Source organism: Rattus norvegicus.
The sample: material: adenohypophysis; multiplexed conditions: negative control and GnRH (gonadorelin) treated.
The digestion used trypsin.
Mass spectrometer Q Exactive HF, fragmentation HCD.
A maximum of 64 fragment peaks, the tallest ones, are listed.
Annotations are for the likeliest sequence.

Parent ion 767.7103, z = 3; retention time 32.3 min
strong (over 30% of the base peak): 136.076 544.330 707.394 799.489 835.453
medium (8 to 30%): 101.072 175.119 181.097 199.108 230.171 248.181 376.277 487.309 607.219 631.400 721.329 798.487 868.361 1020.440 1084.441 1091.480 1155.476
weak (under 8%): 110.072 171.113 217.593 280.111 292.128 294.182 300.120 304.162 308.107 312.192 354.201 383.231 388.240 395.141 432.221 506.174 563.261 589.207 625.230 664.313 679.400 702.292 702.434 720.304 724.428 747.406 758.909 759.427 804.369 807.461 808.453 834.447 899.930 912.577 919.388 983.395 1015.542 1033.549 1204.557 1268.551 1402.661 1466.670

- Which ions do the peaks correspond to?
  175.119 y1+ +R | 304.162 y2+ +E | 432.221 y3+ +Q | 563.261 y4+ +M | 664.313 y5+ +T | 721.329 y6+ +G | 868.361 y7+ +M[Oxidation] | 983.395 y8+ +D | 1084.441 y9+ +T | 1155.476 y10+ +A | 1466.670 y13+ +PTL | 388.240 b2+ +[TMT6plex]-SA | 487.309 b3+ +V | 544.330 b4+ +G | 707.394 b5+ +Y | 835.453 b6+ +Q | 1033.549 b8+ +PT | 804.369 y7-CH4SO+ | 1020.440 y9-CH4SO+ | 1091.480 y10-CH4SO+ | 1204.557 y11-CH4SO+ | 1402.661 y13-CH4SO+ | 1015.542 b8-H2O+ | 679.400 a5+ | 807.461 a6+ | 171.113 internal-AV | 181.097 internal-PT-H2O | 199.108 internal-PT | 292.128 internal-YQ | 294.182 internal-PTL-H2O | 312.192 internal-PTL | 383.231 internal-PTLA | 101.072 imm. Q | 136.076 imm. Y | 230.171 tag ion

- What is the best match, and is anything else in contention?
  [TMT6plex]-SAVGYQPTLATDM[Oxidation]GTMQER
Confidence: 99%

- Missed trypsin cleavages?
  There are none.

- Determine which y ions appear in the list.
  y1, y2, y3, y4, y5, y6, y7, y8, y9, y10 and y13.